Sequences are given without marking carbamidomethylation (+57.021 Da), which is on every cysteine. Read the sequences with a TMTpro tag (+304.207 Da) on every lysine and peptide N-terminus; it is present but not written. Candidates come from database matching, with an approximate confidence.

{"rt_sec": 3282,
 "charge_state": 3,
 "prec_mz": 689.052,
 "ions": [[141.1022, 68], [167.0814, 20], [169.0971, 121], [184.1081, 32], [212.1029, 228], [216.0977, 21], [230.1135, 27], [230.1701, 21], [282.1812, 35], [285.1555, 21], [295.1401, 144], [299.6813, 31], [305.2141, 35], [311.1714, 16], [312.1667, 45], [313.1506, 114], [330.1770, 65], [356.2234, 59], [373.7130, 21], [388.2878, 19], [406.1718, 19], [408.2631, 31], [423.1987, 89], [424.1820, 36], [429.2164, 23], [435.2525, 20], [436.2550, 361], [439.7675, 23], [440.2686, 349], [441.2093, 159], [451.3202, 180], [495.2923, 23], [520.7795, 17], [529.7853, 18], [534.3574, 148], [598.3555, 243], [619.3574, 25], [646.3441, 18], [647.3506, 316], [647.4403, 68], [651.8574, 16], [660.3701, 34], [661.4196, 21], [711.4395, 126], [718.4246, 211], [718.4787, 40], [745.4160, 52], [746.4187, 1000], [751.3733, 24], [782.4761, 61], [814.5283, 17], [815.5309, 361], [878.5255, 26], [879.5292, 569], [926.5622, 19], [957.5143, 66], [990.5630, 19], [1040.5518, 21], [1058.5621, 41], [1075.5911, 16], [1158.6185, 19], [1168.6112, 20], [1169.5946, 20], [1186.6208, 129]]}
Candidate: MPNVPNTQPAIM[Oxidation]K (confidence 99%)
Chemical formula: C78[13C]14H155N19[15N]4O25S2; Calculated mass: 2064.1357 Da; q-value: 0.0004; Source protein: Secretory carrier-associated membrane protein 1 (Scamp1, Q8K021); Organism: Mus musculus; Order taken from the database: P2-N3, P5-N6
Peak labels:
141.1022: int(PA-CO)
169.0971: int(PA)
184.1081: int(PN-CO)
212.1029: int(PN)
216.0977: int(NT)
230.1135: int(TQ)
282.1812: int(PAI)
295.1401: int(PNT-H2O)
299.6813: y2²⁺
305.2141: whole tag
311.1714: int(PNV)
313.1506: int(PNT)
356.2234: y3²⁺
408.2631: a1
429.2164: int(PAIM[Oxidation])
436.2550: b1
440.2686: y5²⁺
441.2093: int(PNTQ)
451.3202: y1
534.3574: y2-CH4SO
598.3555: y2
619.3574: a3
647.3506: b3
647.4403: y3-CH4SO
651.8574: y9-NH3²⁺
660.3701: y9²⁺
711.4395: y3
718.4246: a4
718.4787: y4-CH4SO
746.4187: b4
782.4761: y4
815.5309: y5-CH4SO
879.5292: y5
957.5143: b6
990.5630: y6-NH3
1040.5518: b7-H2O
1058.5621: b7
1158.6185: a8
1168.6112: b8-H2O
1169.5946: b8-NH3
1186.6208: b8

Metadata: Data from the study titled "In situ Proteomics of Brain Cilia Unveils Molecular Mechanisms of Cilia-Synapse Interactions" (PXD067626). Species of origin: Mus musculus. Experimental condition: extract: streptavidin-enriched biotinylated proteins; fraction: fraction 9. Cleaved with trypsin. Peptides were fragmented with HCD.